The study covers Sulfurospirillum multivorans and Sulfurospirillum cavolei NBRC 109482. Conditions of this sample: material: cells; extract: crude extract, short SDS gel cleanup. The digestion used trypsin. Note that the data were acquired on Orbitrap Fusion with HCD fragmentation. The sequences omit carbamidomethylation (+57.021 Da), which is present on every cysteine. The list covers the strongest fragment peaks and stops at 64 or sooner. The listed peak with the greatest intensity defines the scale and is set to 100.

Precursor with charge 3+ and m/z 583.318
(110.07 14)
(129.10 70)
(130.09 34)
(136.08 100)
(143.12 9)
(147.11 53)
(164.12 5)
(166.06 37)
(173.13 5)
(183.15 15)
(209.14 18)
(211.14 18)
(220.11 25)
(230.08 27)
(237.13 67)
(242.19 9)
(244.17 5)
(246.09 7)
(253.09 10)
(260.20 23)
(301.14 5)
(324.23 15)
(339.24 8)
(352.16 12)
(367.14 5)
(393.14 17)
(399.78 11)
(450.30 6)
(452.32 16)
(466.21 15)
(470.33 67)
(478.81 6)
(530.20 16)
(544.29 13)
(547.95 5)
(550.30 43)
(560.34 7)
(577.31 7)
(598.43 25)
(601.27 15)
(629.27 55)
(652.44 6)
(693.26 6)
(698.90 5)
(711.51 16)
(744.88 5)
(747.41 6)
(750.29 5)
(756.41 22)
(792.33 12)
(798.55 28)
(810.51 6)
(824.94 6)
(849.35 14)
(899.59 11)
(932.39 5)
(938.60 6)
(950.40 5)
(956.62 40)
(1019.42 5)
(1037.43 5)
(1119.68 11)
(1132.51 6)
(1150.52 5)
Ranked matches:
1. VHDNYYGTSLKPILK	very strong
Modified residues: none
Elemental formula: C81H126N20O23
Calculated mass: 1746.9305 Da
Matched intensity: 88%
Backbone bonds with an ion: 13 of 14
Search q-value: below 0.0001
Precursor neutral mass: 1746.932 Da
Order taken from the database: P12-I13
Marked peaks:
147.11	y1
260.20	y2
470.33	y4
598.43	y5
711.51	y6
798.55	y7
399.78	y7^2
899.59	y8
450.30	y8^2
956.62	y9
478.81	y9^2
1119.68	y10
560.34	y10^2
698.90	y12^2
756.41	y13^2
824.94	y14^2
550.30	y14^3
237.13	b2
352.16	b3
466.21	b4
629.27	b5
792.33	b6
849.35	b7
950.40	b8
1037.43	b9
1150.52	b10
744.88	b13^2
129.10	y1-18
130.09	y1-17
242.19	y2-18
452.32	y4-18
938.60	y9-18
747.41	y13-18^2
932.39	b8-18
1019.42	b9-18
1132.51	b10-18
209.14	a2
601.27	a5
577.31	p-18^3
183.15	internal PI-28
211.14	internal PI
230.08	internal DN
253.09	internal HD
324.23	internal PIL
339.24	internal LKP
367.14	internal HDN
393.14	internal DNY
530.20	internal HDNY
110.07	imm(H)
136.08	imm(Y)